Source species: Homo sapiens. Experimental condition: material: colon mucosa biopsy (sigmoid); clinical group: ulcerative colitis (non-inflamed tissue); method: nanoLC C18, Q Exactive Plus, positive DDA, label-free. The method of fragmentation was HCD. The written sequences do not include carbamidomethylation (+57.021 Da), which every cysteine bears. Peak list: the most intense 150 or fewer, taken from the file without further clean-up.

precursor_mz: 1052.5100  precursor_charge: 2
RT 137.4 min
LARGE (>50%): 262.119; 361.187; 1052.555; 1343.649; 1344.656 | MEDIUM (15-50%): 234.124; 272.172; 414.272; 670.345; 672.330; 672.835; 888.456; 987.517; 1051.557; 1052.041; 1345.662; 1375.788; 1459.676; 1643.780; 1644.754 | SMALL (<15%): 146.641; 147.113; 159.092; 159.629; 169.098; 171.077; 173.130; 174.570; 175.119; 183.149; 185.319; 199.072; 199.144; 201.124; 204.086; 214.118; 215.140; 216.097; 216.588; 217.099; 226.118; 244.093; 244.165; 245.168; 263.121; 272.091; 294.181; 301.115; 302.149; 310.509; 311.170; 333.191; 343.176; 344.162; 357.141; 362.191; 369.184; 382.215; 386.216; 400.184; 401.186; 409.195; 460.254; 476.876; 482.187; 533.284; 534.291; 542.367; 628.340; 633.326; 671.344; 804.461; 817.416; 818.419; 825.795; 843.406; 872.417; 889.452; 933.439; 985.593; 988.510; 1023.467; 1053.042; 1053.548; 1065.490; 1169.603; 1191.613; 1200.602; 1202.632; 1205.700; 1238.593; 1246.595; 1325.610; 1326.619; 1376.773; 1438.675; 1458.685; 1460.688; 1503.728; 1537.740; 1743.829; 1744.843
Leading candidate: NFVVGQDPGSDVAFHFNPR selected as M+1
Reliability: 75%
Not ruled out: NFVVGQ[Deamidated]DPGSDVAFHFNPR (15%)
The 1 Da shift has two readings: isotope or deamidation.
Protein: Galectin-4 (LGALS4, P56470)
Protein's organism: Homo sapiens
Observed mass: 2103.005 Da (M+1 peak)
Matched peaks under the best match: 175.119 = y1, 199.144 = int(VV), 216.097 = int(QD-CO), 234.124 = a2, 244.093 = int(QD), 262.119 = b2, 263.121 = b2 iso1, 272.172 = y2, 301.115 = int(GQD), 333.191 = a3, 343.176 = b3-H2O, 344.162 = b3-NH3, 357.141 = int(DPGS), 361.187 = b3, 362.191 = b3 iso1, 369.184 = y3-NH3, 386.216 = y3, 400.184 = int(VGQD), 401.186 = int(VGQD) iso1, 460.254 = b4, 533.284 = y4, 534.291 = y4 iso1, 670.345 = y5, 671.344 = y5 iso1, 672.330 = y12^2, 672.835 = y12^2 iso1, 817.416 = y6, 818.419 = y6 iso1, 888.456 = y7, 889.452 = y7 iso1, 987.517 = y8, 1246.595 = y11, 1343.649 = y12, 1344.656 = y12 iso1, 1345.662 = y12 iso2, 1458.685 = y13, 1643.780 = y15